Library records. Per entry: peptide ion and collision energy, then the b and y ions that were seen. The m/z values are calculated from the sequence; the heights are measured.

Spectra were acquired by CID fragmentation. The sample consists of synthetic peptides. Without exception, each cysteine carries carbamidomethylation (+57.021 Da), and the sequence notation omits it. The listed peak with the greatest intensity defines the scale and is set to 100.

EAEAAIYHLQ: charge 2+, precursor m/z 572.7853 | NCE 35
201.087 6 b2
260.160 6 y2
330.130 4 b3
337.187 3 y5²⁺
397.219 18 y3
401.167 4 b4
408.224 2 y7²⁺
472.204 13 b5
499.751 2 b9²⁺
508.264 2 y9²⁺
560.283 100 y4
585.288 8 b6
673.367 62 y5
744.404 36 y6
748.351 6 b7
815.441 17 y7
885.410 6 b8
944.484 8 y8
998.494 5 b9

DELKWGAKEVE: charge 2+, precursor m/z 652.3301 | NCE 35
245.077 39 b2
247.129 11 y2
336.671 1 b5²⁺
358.161 19 b3
365.182 1 b6²⁺
376.171 3 y3
400.701 4 b7²⁺
409.706 2 y7²⁺
464.748 6 b8²⁺
473.753 32 y8²⁺
486.256 18 b4
504.266 18 y4
529.269 23 b9²⁺
530.295 66 y9²⁺
575.304 37 y5
578.803 90 b10²⁺
594.817 53 y10²⁺
632.325 68 y6
672.335 36 b5
729.357 12 b6
800.394 39 b7
818.404 100 y7
928.489 25 b8
946.499 26 y8
1057.531 14 b9
1059.583 10 y9
1156.600 10 b10

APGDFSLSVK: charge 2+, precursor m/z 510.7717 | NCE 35
169.097 3 b2
333.213 2 y3
341.146 5 b4
446.297 1 y4
475.253 100 y9²⁺
488.214 3 b5
533.329 4 y5
680.398 8 y6
795.425 2 y7
852.446 20 y8
949.499 1 y9

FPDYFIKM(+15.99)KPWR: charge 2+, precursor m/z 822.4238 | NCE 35
360.155 13 b3
458.251 60 y3
523.219 20 b4
561.318 13 y8²⁺
586.346 33 y4
642.850 100 y9²⁺
670.287 33 b5
700.363 80 y10²⁺
733.381 60 y5
748.890 67 y11²⁺
783.371 33 b6
861.476 73 y6
911.466 33 b7
974.560 53 y7
1058.502 13 b8
1121.629 47 y8
1186.597 20 b9
1284.692 13 y9
1399.719 13 y10

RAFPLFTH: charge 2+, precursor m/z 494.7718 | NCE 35
156.077 43 y1
228.146 1 b2
257.124 27 y2
366.713 2 b6²⁺
375.214 14 b3
381.203 5 y6²⁺
404.193 11 y3
417.237 7 b7²⁺
472.267 15 b4
517.277 2 y4
585.351 29 b5
614.330 12 y5
732.419 65 b6
761.398 3 y6
832.435 6 y7
833.467 100 b7

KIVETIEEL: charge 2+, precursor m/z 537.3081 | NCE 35
261.145 21 y2
341.255 37 b3
342.718 11 b6²⁺
390.187 32 y3
407.239 11 b7²⁺
470.297 53 b4
471.761 68 b8²⁺
503.271 21 y4
571.345 26 b5
604.319 26 y5
684.429 68 b6
733.361 37 y6
813.472 84 b7
832.430 11 y7
942.514 100 b8

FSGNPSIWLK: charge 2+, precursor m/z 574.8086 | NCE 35
235.108 21 b2
260.197 8 y2
292.129 2 b3
372.226 8 y6²⁺
406.172 44 b4
429.248 2 y7²⁺
446.276 23 y3
457.758 2 y8²⁺
503.225 1 b5
559.360 10 y4
590.257 1 b6
646.392 4 y5
703.341 5 b7
743.445 100 y6
857.488 8 y7
889.420 6 b8
914.509 43 y8
1001.541 8 y9
1002.504 15 b9

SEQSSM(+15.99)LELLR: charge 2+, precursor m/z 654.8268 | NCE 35
217.082 7 b2
288.203 20 y2
345.140 8 b3
395.728 2 y6²⁺
401.287 38 y3
432.173 8 b4
519.205 3 b5
530.330 29 y4
546.790 100 y9²⁺
611.311 3 y10²⁺
643.414 21 y5
666.240 3 b6
779.324 9 b7
790.449 16 y6
877.481 28 y7
908.367 22 b8
964.513 56 y8
1021.451 14 b9
1092.572 13 y9
1134.535 27 b10